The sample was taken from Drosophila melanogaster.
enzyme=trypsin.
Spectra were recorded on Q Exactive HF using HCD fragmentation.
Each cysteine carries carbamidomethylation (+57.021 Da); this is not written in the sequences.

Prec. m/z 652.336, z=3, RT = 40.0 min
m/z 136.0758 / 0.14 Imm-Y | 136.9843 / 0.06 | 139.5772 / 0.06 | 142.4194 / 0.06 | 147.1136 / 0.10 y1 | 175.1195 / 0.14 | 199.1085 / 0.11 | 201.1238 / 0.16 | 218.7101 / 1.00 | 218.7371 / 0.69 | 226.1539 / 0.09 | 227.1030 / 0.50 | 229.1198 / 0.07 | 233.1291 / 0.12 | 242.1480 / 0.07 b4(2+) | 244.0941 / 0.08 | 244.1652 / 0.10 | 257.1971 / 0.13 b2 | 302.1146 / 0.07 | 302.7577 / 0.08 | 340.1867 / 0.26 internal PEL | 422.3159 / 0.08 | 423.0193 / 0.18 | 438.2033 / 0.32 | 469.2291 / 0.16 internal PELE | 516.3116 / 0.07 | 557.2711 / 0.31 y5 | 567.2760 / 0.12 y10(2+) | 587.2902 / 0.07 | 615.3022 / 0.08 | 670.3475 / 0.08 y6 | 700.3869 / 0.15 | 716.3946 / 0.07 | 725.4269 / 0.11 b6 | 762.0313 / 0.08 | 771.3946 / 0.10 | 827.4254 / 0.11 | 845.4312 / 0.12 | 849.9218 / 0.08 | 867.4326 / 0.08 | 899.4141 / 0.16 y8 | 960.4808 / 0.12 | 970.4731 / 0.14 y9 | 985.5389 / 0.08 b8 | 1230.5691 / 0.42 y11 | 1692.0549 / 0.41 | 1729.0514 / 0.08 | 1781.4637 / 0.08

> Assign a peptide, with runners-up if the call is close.
1) KKPELEPYANDIHDASK 99%

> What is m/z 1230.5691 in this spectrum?
m/z 1230.5691: y11, the last 11 residues (PYANDIHDASK), charge 1+.

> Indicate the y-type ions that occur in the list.
y1, y5, y6, y8, y9, y10 and y11.